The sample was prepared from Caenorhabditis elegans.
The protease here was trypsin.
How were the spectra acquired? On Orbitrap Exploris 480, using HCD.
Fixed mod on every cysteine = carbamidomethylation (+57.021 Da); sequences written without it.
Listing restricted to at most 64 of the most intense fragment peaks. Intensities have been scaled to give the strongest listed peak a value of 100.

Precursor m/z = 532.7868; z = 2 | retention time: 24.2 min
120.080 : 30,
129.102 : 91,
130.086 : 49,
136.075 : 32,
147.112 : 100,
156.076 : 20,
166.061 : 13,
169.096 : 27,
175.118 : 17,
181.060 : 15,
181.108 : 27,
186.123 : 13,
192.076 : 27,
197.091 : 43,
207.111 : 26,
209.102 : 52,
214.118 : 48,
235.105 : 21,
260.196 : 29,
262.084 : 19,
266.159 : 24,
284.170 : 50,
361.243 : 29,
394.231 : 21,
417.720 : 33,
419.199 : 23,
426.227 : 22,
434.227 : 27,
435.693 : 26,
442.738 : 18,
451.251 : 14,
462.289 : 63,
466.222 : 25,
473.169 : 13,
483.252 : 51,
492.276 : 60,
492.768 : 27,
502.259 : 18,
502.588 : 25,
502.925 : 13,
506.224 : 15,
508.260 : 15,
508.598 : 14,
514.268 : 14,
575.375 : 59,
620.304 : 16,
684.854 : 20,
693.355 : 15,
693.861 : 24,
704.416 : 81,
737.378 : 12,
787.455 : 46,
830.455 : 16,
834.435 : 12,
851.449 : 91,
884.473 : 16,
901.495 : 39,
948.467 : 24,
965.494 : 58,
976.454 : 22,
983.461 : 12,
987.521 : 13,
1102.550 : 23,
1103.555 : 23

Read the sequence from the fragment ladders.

The neutral mass is 1063.559 Da for the 2+ precursor at m/z 532.7868.

The y series goes from the C-terminus, and its starting value is water plus a proton (19.018):
y1 147.112: +128.094 = K
y2 260.196: +113.084 = L/I
y3 361.243: +101.047 = T
y4 462.289: +101.046 = T
y5 575.375: +113.086 = L/I
y6 704.416: +129.041 = E
y7 851.449: +147.033 = M(+15.99)
y8 965.494: +114.045 = N
What is left from the last y ion to MH+: 99.07 = V

Peptide match VNM[Oxidation]ELTTLK; calc. mass 1063.558 Da. The ladders do not distinguish L from I.

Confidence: confident
Matched peaks: y1 (147.112), y7 (851.449), y1-H2O (129.102), y6 (704.416), y4 (462.289), y5 (575.375), y8 (965.494), y8 2+ (483.252), y1-NH3 (130.086), b2 (214.118), y7-CH4SO (787.455), b2-NH3 (197.091), y8-CH4SO (901.495), y7-NH3 2+ (417.720), y3 (361.243), y2 (260.196), y8-NH3 (948.467), y7 2+ (426.227), y7-CH4SO 2+ (394.231), internal-NM[Oxidation] (262.084), y8-CH4SO 2+ (451.251), a2 (186.123), b4-NH3 (473.169)